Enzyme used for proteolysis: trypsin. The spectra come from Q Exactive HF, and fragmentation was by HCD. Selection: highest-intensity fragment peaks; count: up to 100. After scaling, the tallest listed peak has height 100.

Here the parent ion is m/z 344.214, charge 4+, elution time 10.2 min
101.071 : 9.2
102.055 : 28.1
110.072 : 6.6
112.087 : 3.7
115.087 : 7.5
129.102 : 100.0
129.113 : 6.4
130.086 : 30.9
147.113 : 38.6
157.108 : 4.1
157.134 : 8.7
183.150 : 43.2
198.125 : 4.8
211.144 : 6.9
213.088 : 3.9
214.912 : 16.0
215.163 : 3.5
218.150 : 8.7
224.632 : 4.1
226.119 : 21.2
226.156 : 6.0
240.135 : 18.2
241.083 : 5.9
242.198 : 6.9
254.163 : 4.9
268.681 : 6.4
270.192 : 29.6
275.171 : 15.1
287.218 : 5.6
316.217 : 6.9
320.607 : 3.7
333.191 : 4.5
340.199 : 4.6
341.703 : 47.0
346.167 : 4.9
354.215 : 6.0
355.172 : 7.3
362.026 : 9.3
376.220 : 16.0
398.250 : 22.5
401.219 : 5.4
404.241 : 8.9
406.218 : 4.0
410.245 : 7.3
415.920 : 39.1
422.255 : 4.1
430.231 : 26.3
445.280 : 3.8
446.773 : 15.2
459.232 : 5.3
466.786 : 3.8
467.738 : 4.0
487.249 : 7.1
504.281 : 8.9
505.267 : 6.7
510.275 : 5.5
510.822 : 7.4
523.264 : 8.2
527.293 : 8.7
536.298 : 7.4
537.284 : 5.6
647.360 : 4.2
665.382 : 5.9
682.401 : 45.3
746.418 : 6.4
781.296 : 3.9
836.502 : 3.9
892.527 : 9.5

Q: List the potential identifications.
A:
1. KPQKPIPRPANK - 90%

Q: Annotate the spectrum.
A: 101.071 is imm(Q) | 112.087 is imm(R-NH3) | 129.102 is y_1-H2O | 129.113 is imm(R) | 130.086 is y_1-NH3 | 147.113 is y_1 | 226.156 is b_2 | 333.191 is y_6-NH3^2+ | 341.703 is y_6^2+ | 354.215 is b_3 | 398.250 is y_7^2+ | 415.920 is y_11^3+ | 422.255 is internal-PRPA | 446.773 is y_8^2+ | 510.822 is y_9^2+ | 536.298 is internal-PRPAN | 682.401 is y_6

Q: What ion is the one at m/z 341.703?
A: m/z: 341.703 | Ion: y_6^2+ | Description: the last 6 residues (PRPANK), charge 2+

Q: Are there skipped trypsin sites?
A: No missed cleavages.

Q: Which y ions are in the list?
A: y1, y6, y7, y8, y9 and y11.

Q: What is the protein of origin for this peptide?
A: Sodium channel protein type 3 subunit alpha (Scn3a, A2ASI5), residues 1455 to 1466; number of other genes with the same peptide: 1.